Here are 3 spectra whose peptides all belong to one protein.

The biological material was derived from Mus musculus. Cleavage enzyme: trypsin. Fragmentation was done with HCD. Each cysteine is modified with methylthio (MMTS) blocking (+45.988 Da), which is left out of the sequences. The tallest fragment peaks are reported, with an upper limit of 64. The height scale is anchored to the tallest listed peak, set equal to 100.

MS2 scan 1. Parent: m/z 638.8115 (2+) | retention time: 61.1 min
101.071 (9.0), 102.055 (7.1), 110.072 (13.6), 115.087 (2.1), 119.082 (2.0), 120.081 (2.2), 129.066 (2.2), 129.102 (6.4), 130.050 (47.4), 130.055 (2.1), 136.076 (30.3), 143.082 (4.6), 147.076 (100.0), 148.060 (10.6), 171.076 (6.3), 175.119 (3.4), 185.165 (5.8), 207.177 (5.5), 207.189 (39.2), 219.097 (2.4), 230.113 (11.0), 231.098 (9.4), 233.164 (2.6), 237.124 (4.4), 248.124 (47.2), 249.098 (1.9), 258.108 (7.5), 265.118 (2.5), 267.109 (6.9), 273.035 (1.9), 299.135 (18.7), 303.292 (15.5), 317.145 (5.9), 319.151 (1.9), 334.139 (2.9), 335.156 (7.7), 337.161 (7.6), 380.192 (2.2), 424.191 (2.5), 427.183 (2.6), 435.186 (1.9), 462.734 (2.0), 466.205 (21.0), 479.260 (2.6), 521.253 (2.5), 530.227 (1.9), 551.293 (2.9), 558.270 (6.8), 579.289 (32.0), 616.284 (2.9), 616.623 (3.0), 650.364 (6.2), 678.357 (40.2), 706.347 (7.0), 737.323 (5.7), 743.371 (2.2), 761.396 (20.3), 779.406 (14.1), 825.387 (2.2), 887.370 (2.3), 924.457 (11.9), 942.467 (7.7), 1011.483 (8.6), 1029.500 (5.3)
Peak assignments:
y1+	147.076
y2+	248.124
y3+	335.156
b3+	337.161
b4+	466.205
b5+	579.289
b6+	678.357
b7+	779.406
b8+	942.467
b9+	1029.500
y1-H2O+	129.066
y1-NH3+	130.050
y2-H2O+	230.113
y2-NH3+	231.098
y3-H2O+	317.145
b3-H2O+	319.151
b7-H2O+	761.396
b8-H2O+	924.457
b8-H2O++	462.734
b9-H2O+	1011.483
a5+	551.293
a6+	650.364
int. TY-CO	237.124
int. HE-H2O	249.098
int. TY	265.118
int. HE	267.109
int. HEL	380.192
int. HELV	479.260
immonium Q	101.071
immonium E	102.055
immonium H	110.072
immonium Y	136.076
Candidate: AQHELVTYSTQ
Confidence: confident, 99%
Other possibilities: none

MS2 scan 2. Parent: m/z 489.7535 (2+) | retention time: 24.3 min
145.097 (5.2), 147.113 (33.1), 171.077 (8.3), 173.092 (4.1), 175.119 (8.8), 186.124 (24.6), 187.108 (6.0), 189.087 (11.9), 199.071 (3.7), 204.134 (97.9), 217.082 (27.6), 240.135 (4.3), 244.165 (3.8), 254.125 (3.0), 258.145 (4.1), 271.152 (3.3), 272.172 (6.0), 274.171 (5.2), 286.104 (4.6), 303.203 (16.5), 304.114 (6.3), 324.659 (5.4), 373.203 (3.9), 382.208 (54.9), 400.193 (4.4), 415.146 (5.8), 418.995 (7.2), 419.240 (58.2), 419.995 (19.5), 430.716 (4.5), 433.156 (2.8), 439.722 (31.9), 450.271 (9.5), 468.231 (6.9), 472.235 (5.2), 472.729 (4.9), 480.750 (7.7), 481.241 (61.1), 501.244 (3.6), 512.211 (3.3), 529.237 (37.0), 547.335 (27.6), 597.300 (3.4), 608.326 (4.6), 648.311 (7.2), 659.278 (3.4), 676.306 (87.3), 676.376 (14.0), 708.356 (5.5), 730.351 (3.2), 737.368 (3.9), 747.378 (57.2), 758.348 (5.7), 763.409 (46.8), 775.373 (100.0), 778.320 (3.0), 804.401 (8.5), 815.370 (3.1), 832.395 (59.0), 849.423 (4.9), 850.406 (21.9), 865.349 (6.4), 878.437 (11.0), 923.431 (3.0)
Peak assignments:
y1+	147.113
y2+	204.134
y3+	303.203
y4+	450.271
y6+	708.356
b2+	271.152
b3+	400.193
b4+	529.237
b5+	676.306
b6+	775.373
b7+	832.395
y2-H2O+	186.124
y2-NH3+	187.108
b2-NH3+	254.125
b4-NH3+	512.211
b5-NH3+	659.278
b6-NH3+	758.348
b7-NH3+	815.370
a4+	501.244
a5+	648.311
a6+	747.378
a7+	804.401
prec-H2O++	480.750
prec-NH3++	481.241
Candidate: NREEFVGK
Confidence: confident, 99%
Other possibilities: none

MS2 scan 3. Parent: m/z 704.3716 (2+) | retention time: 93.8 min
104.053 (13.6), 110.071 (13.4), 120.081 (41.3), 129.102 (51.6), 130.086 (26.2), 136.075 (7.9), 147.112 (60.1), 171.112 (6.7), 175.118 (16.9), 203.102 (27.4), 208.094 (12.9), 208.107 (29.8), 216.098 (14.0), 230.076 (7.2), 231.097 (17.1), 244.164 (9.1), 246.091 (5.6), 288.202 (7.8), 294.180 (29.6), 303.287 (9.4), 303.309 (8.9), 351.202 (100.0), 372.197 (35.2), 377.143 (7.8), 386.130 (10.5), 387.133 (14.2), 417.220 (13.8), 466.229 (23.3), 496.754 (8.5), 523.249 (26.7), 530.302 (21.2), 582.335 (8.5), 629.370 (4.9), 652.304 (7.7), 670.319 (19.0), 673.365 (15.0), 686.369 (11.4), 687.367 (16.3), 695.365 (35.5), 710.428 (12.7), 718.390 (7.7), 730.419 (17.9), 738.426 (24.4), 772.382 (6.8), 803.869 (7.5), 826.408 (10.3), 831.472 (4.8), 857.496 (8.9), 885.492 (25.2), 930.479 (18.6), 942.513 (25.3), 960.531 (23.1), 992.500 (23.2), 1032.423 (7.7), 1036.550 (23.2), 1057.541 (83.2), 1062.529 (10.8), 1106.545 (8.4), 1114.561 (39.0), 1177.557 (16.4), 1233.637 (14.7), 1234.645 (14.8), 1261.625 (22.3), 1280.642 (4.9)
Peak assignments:
y1+	147.112
y2+	294.180
y3+	351.202
y4+	466.229
y5+	523.249
y6+	670.319
y8+	826.408
y10+	1036.550
b2+	216.098
b3+	372.197
b5+	582.335
b7+	738.426
b8+	885.492
b9+	942.513
b10+	1057.541
b11+	1114.561
b12+	1261.625
y1-H2O+	129.102
y1-NH3+	130.086
a7+	710.428
a8+	857.496
a12+	1233.637
prec-H2O++	695.365
int. IG	171.112
int. GN(+0.98)G	230.076
int. FGN(+0.98)G	377.143
immonium F	120.081
a12+ iso1	1234.645
Candidate: SQRPIGVFGN(+0.98)GFK
Confidence: confident, 99%
Other possibilities: none

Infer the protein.
MORC family CW-type zinc finger protein 4 (Morc4, Q8BMD7).

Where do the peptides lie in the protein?
SQRPIGVFGNGFK (114-126), NREEFVGK (708-715), AQHELVTYSTQ (801-811).

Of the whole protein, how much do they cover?
32 of the 928 residues, or 3%.